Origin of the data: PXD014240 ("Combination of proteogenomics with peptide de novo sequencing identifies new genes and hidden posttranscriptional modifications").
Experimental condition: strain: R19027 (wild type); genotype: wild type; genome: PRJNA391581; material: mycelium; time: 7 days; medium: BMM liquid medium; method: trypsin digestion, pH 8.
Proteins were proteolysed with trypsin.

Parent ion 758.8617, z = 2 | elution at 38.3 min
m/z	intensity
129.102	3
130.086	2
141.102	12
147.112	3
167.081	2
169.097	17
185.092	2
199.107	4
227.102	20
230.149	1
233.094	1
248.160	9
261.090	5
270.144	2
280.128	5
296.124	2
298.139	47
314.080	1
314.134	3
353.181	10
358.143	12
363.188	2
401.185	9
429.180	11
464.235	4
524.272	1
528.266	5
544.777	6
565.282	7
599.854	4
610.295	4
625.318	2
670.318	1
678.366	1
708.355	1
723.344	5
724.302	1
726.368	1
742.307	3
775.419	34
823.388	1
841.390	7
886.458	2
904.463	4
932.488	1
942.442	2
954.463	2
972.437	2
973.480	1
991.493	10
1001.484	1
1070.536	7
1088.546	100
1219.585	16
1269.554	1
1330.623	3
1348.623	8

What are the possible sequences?
APEMPSEPLTTDTK, 0.99

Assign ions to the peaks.
129.102 -> y1-H2O | 130.086 -> y1-NH3 | 141.102 -> a2 | 147.112 -> y1 | 167.081 -> int(PS-H2O) | 169.097 -> b2 | 185.092 -> int(PS) | 199.107 -> int(PE-CO) | 227.102 -> int(PE) | 230.149 -> y2-H2O | 233.094 -> int(EM-CO) | 248.160 -> y2 | 261.090 -> int(EM) | 270.144 -> a3 | 280.128 -> b3-H2O | 296.124 -> int(PSE-H2O) | 298.139 -> b3 | 314.134 -> int(PSE) | 358.143 -> int(PEM) | 363.188 -> y3 | 401.185 -> a4 | 429.180 -> b4 | 464.235 -> y4 | 524.272 -> int(PSEPL) | 528.266 -> int(PLTTD) | 544.777 -> y10^2+ | 565.282 -> y5 | 610.295 -> y11^2+ | 625.318 -> int(PSEPLT) | 678.366 -> y6 | 723.344 -> y13^2+ | 724.302 -> b7-H2O | 742.307 -> b7 | 775.419 -> y7 | 886.458 -> y8-H2O | 904.463 -> y8 | 973.480 -> y9-H2O | 991.493 -> y9 | 1070.536 -> y10-H2O | 1088.546 -> y10 | 1219.585 -> y11 | 1269.554 -> b12 | 1330.623 -> y12-H2O | 1348.623 -> y12

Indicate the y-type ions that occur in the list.
y1, y2, y3, y4, y5, y6, y7, y8, y9, y10, y11, y12 and y13.

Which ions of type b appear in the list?
b2, b3, b4, b7 and b12.

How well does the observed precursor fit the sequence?
Calc. m/z 758.8636, error -2.5 ppm.

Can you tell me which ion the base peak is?
The m/z 1088.546 peak is y10, meaning the last 10 residues (PSEPLTTDTK), charge 1+.